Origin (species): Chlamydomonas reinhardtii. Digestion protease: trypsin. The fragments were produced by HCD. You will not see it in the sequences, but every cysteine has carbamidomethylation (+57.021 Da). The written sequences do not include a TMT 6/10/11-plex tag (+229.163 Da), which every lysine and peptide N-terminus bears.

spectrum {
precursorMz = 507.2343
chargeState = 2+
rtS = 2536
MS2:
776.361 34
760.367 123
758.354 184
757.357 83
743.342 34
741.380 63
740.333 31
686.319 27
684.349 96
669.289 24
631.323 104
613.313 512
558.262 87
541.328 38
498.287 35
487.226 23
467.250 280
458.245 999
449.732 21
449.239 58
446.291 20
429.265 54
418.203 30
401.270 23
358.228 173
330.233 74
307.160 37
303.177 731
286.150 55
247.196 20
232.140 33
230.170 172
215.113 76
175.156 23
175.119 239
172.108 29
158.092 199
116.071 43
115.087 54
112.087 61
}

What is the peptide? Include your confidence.
QAS[Phospho]DAGR [secure]

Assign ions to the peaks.
175.119 y1, 232.140 y2, 303.177 y3, 418.203 y4, 358.228 b1, 429.265 b2, 158.092 y1-NH3, 215.113 y2-NH3, 286.150 y3-NH3, 487.226 y5-H3PO4, 558.262 y6-H3PO4, 498.287 b3-H3PO4, 613.313 b4-H3PO4, 684.349 b5-H3PO4, 330.233 a1, 401.270 a2, 458.245 parent-H3PO4^2, 112.087 imm(R-NH3), 230.170 cleaved tag

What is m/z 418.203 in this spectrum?
m/z 418.203 is labelled y4, which refers to the last 4 residues (DAGR), charge 1+.

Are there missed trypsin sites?
Missed sites: 0.